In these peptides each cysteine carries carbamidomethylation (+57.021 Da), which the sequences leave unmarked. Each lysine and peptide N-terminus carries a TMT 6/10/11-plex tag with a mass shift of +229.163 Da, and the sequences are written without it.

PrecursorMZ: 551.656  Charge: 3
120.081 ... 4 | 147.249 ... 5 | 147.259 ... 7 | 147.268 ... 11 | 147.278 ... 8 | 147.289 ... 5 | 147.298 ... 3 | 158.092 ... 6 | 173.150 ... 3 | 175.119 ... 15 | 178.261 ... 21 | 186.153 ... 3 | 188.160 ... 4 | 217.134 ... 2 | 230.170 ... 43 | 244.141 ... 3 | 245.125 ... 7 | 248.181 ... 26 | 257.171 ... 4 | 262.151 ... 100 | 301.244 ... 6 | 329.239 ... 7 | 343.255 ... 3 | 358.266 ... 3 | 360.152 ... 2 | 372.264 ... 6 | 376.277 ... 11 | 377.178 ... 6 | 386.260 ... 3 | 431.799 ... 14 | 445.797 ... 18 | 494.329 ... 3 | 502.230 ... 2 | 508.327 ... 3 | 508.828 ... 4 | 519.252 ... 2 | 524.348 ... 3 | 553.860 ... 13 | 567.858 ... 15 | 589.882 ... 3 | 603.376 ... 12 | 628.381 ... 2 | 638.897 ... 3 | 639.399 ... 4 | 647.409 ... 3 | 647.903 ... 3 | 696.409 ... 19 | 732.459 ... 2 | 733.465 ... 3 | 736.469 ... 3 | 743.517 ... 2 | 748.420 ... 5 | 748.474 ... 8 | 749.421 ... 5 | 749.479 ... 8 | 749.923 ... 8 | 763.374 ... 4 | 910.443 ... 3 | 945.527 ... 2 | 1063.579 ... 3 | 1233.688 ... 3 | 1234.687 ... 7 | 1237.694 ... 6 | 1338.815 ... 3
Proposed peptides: {"VGKFPFAAN(+0.98)SR": 0.99}
Modifications: deamidation on N9 | Chemical formula: C71[13C]8H123N17[15N]2O19 | Calculated monoisotopic mass: 1651.9452 Da | Explained intensity: 56% | Bond coverage: 9 of 10 | Neutral mass: 1651.946 Da | Residues whose order the peaks leave open: P5-F6
What each peak is:
mz,ion
262.151,y2
230.170,cleaved tag
696.409,b9++
445.797,b4++
567.858,b6++
175.119,y1
603.376,b7++
245.125,y2-NH3
329.239,b1
301.244,a1
372.264,b3++
377.178,y3
158.092,y1-NH3
763.374,y7
120.081,imm F
639.399,b8++ isotope
638.897,b8++
386.260,b2
358.266,a2
910.443,y8
244.141,y2-H2O
502.230,y5-NH3
519.252,y5
743.517,b3
360.152,y3-NH3

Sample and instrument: The specimen is from Cricetulus griseus. Recorded for this sample: tmt channels: CHO-K1-IgG cells, CHL-YN-IgG cells, lung tissue (triplicates); fraction: 23. The protein sample was treated with trypsin for digestion. For these measurements the instrument was Orbitrap Fusion Lumos and fragmentation was done by HCD.